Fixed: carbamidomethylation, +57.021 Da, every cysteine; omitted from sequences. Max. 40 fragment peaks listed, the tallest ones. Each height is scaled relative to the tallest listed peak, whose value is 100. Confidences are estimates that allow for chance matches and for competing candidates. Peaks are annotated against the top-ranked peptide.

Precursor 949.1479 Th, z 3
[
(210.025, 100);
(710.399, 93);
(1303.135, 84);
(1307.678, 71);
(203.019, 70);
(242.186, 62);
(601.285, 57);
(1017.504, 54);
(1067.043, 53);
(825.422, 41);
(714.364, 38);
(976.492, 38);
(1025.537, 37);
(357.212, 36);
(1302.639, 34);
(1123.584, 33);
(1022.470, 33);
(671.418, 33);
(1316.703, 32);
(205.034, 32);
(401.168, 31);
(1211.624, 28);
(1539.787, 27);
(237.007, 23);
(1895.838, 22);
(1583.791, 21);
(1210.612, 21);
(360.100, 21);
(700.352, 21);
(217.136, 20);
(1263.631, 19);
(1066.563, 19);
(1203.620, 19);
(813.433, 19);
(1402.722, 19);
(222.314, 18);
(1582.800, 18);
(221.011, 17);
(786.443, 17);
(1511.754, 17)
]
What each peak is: [(710.399, "y6"), (825.422, "y7"), (1025.537, "y9"), (1210.612, "y11"), (1307.678, "y12"), (1582.800, "y14"), (1302.639, "y23++"), (242.186, "b2"), (357.212, "b3"), (601.285, "b5"), (714.364, "b6"), (813.433, "b7"), (1263.631, "b11"), (360.100, "int DED"), (1211.624, "y11 iso1"), (1303.135, "y23++ iso1"), (1583.791, "y14 iso1")]
Leading candidate: IKDEDIVTLVDQFPGQSIDFFGALR, carrying a sodium ion in place of a proton (+21.982 Da) at an undetermined site (tentative, 40%)
Measured neutral mass: 2844.422 Da

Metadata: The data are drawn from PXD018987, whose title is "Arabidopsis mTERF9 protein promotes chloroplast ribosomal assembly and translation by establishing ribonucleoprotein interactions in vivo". The sample was prepared from Arabidopsis thaliana. Cleaved with trypsin. The data come from Q Exactive.